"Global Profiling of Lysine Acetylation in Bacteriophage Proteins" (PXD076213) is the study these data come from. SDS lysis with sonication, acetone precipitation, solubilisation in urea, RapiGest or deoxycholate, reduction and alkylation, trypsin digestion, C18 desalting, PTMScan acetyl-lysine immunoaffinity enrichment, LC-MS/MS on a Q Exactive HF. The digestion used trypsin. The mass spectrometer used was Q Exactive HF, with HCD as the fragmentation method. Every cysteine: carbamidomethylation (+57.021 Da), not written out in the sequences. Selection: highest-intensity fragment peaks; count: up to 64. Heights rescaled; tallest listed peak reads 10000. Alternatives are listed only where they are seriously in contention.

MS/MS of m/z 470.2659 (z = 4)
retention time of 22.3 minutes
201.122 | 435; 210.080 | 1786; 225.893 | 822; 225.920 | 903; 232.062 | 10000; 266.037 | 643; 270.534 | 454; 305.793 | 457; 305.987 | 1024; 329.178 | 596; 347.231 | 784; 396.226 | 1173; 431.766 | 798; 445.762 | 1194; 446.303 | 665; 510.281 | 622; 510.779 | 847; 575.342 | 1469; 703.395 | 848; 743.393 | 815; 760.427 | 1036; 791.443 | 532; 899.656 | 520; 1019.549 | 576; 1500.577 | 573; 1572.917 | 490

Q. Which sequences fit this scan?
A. IKHPSEVVEVGQEVTVK, firm

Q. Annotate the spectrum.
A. 347.231 y3; 396.226 b7++; 445.762 b8++; 446.303 y4; 510.281 b9++; 575.342 y5; 703.395 y6; 743.393 y7-NH3; 760.427 y7; 791.443 b7; 1019.549 b9